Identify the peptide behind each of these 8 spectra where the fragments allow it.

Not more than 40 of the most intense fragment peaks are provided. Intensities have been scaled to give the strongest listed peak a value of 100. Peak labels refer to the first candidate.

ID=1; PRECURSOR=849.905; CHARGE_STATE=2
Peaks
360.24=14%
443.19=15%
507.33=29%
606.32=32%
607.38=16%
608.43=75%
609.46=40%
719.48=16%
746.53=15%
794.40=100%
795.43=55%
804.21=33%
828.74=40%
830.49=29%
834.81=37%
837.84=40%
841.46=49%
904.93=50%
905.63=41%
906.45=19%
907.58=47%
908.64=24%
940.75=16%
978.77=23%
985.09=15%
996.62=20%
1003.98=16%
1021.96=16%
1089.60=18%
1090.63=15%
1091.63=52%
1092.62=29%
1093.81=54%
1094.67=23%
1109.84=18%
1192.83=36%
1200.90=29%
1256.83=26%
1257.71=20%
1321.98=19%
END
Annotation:
360.24  y3
443.19  b4
507.33  y4
606.32  b5
607.38  b5 isotope
608.43  y5
609.46  y5 isotope
794.40  y6
795.43  y6 isotope
905.63  b7
906.45  b7 isotope
907.58  y7
908.64  y7 isotope
1091.63  b8
1092.62  b8 isotope
1093.81  y8
1094.67  y8 isotope
1192.83  b9
1256.83  y9
1257.71  y9 isotope
Possible sequences:
* [+43.0058]-VDNAYWLWTFQGR (85%)
Mods: carbamylation on the N-terminus
Calculated monoisotopic mass: 1697.7950 Da
Share of listed intensity explained: 59%
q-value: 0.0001

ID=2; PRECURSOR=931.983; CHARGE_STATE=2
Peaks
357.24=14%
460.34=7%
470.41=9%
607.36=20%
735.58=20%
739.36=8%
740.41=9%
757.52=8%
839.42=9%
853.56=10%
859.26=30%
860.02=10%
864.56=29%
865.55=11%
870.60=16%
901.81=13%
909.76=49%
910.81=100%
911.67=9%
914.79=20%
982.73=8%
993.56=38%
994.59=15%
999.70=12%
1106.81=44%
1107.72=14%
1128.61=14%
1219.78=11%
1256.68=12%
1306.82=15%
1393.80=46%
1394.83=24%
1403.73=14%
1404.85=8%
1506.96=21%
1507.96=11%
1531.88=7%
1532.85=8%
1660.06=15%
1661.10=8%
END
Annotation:
357.24  b3
460.34  y4
470.41  b4
607.36  y5
735.58  y6
739.36  b7-H2O
740.41  b7-NH3
757.52  b7
839.42  y14 2+
853.56  b8-NH3
859.26  b15 2+
864.56  y7
865.55  y7 isotope
870.60  b8
982.73  b9-NH3
993.56  y8
994.59  y8 isotope
999.70  b9
1106.81  y9
1107.72  y9 isotope
1128.61  b10
1219.78  y10
1256.68  b11
1306.82  y11
1393.80  y12
1394.83  y12 isotope
1403.73  b12
1404.85  b12 isotope
1506.96  y13
1507.96  y13 isotope
1531.88  b13
1532.85  b13 isotope
1660.06  b14 or y14-H2O
Possible sequences:
* NAK[+43.0058]ISSLLEEQFQQGK (75%)
* [+43.0058]-NAKISSLLEEQFQQGK (10%)
These differ only in where the modification sits.

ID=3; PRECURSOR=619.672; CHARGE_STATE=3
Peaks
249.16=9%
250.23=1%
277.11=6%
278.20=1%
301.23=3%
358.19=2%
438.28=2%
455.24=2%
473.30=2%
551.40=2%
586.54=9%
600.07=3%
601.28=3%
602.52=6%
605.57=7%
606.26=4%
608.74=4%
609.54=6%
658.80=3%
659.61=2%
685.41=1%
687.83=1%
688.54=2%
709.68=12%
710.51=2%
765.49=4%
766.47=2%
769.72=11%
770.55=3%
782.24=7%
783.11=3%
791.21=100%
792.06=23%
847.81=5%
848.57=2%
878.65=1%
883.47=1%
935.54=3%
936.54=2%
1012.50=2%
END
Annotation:
249.16  a2
277.11  b2
602.52  y10 2+
658.80  y11 2+
709.68  y12 2+
791.21  y13 2+
Possible sequences:
* YLYTLVITDK[+43.0058]EKAEK (30%)
* YLYTLVITDKEKAEK[+43.0058] (30%)
* YLYTLVITDKEK[+43.0058]AEK (25%)
These differ only in where the modification sits.

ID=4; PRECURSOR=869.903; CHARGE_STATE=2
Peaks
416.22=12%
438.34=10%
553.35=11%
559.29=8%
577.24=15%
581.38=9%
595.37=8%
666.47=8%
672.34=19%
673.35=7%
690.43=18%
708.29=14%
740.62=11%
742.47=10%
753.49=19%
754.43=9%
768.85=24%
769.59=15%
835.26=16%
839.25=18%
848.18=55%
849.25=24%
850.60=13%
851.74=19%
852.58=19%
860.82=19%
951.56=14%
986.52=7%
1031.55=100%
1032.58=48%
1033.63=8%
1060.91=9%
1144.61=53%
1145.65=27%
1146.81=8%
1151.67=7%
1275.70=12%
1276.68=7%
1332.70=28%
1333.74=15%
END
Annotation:
553.35  y4
577.24  b6-H2O
595.37  b6
666.47  y5
690.43  b7-H2O
708.29  b7
740.62  y12 2+
753.49  y6
754.43  y6 isotope
768.85  y13 2+
860.82  precursor-H2O 2+
986.52  b9
1031.55  y8
1032.58  y8 isotope
1144.61  y9
1145.65  y9 isotope
1275.70  y10
1276.68  y10 isotope
1332.70  y11
1333.74  y11 isotope
Possible sequences:
* TTGFGMIYDSLD[+57.0215]YAK (35%)
* TTGFGMIYDSLDYAK[+57.0215] (30%)
These differ only in where the modification sits.

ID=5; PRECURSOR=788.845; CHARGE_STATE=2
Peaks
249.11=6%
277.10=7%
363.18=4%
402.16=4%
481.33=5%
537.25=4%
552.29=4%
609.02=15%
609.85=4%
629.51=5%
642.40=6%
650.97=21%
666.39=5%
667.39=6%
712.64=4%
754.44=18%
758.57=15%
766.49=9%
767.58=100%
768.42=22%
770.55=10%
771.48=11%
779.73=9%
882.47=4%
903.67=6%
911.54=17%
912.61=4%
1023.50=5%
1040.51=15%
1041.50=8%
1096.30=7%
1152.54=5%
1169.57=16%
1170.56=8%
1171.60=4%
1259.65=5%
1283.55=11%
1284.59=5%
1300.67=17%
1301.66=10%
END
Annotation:
249.11  a2
277.10  b2
481.33  y3
537.25  b4
552.29  y4
650.97  y10 2+
666.39  b5
667.39  y5
779.73  precursor-H2O 2+
882.47  a7
911.54  y7
912.61  y7 isotope
1023.50  y8-NH3
1040.51  y8
1041.50  y8 isotope
1096.30  b9
1152.54  y9-NH3
1169.57  y9
1170.56  y9 isotope
1259.65  b10
1283.55  y10-NH3
1284.59  y10-NH3 isotope
1300.67  y10
1301.66  y10 isotope
Possible sequences:
* YLMEEDEDAYK[+43.0058]K (90%)
Mods: carbamylation on K11
Calculated monoisotopic mass: 1575.6763 Da
Share of listed intensity explained: 46%
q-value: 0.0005

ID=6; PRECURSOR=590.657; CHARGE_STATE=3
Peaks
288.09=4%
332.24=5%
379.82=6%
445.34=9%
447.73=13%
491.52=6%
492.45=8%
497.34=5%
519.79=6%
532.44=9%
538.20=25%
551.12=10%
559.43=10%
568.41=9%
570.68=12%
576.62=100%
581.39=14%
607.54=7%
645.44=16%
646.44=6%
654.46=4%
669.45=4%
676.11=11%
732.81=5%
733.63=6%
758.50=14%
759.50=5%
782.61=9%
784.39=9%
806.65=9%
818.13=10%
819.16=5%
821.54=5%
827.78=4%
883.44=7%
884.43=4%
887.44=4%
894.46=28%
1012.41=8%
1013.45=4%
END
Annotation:
288.09  b2-H2O
332.24  y3
379.82  y7 2+
445.34  y4
538.20  y14 3+
551.12  y10 2+
607.54  y11 2+
645.44  y6
646.44  y6 isotope
654.46  b11-H2O 2+
676.11  y12 2+
758.50  y7
759.50  y7 isotope
784.39  b6
806.65  y14 2+
883.44  b7
884.43  b7 isotope
887.44  y8
1012.41  b8
1013.45  b8 isotope
Possible sequences:
* [+43.0058]-DFNHINVELSLLGKK (85%)
Mods: carbamylation on the N-terminus
Calculated monoisotopic mass: 1768.9472 Da
Share of listed intensity explained: 39%
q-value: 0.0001

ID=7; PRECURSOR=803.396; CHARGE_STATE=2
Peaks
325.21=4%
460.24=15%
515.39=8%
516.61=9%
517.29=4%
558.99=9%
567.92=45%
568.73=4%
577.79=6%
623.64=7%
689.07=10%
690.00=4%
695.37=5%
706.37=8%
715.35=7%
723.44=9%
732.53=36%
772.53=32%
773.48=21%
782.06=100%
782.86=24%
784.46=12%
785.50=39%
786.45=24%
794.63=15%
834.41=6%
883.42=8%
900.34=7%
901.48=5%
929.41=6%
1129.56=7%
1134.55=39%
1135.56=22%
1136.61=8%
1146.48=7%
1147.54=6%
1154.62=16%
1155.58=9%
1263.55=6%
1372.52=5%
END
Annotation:
325.21  b3-H2O
460.24  y4
558.99  y11-H2O 2+
567.92  y11 2+
689.07  y13 2+
706.37  b6
715.35  y7
723.44  y14-H2O 2+
732.53  y14 2+
772.53  y8
773.48  y8 isotope
794.63  precursor-H2O 2+
834.41  b7
883.42  y9-NH3
900.34  y9
1129.56  b11-NH3
1134.55  y11
1135.56  y11 isotope
1146.48  b11
1147.54  b11 isotope
1263.55  y12
1372.52  b13
Possible sequences:
* [+43.0058]-VSLEPHQGPGTPESK (80%)

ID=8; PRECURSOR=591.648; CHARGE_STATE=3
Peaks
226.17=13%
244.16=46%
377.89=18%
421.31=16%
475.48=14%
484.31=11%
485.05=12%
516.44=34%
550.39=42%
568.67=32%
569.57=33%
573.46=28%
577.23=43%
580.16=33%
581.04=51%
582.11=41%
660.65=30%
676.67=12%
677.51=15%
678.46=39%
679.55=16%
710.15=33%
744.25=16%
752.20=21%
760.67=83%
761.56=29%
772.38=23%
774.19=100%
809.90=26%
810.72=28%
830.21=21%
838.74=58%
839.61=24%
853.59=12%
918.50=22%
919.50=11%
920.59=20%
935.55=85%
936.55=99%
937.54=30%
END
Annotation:
226.17  a3
377.89  b7 2+
421.31  y3
475.48  b9-H2O 2+
484.31  b9 2+
550.39  y4
660.65  y10 2+
676.67  b12 2+
678.46  y5
679.55  y5 isotope
710.15  y11 2+
760.67  y12 2+
809.90  y13 2+
838.74  y14 2+
853.59  b8
920.59  y7
Possible sequences:
* PGVTVK[+57.0215]DVNQQEFVR (45%)
* PGVTVKD[+57.0215]VNQQEFVR (30%)
These differ only in where the modification sits.

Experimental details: Organisms in this study: Homo sapiens and Mus musculus. The study asks how polyglutamine-expanded huntingtin disrupts translation, leading to ribosome pausing, collisions and eIF5A depletion in Huntington's disease models. Proteomics was done on isolated polysomes, including RNase-digested polysomes, and on detergent-resistant aggregate fractions from HD mouse brain and cultured cells. The digestion used trypsin. Fragment m/z values are accurate only to about 0.5.